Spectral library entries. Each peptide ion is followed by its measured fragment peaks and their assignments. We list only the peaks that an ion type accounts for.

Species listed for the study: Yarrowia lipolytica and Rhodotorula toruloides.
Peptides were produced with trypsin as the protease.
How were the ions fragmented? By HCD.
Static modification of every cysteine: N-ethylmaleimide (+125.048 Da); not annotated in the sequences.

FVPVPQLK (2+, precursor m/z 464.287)
120.080: 34.2 "F immonium"
129.102: 4.3 "y1-H2O"
130.086: 2.3 "y1-NH3"
147.112: 4.4 "y1"
169.133: 29.9 "int. VP-CO"
197.128: 17.0 "int. VP"
219.148: 67.0 "a2"
226.118: 8.0 "int. PQ"
243.157: 1.2 "y4++"
247.143: 14.4 "b2"
260.196: 3.0 "y2"
339.202: 7.9 "int. PQL"
341.218: 49.0 "y6++"
388.257: 2.1 "y3"
422.242: 1.5 "int. PVPQ"
485.308: 100.0 "y4"
535.323: 5.7 "int. PVPQL"
584.377: 4.4 "y5"
681.429: 77.0 "y6"
Est. probability: 0.99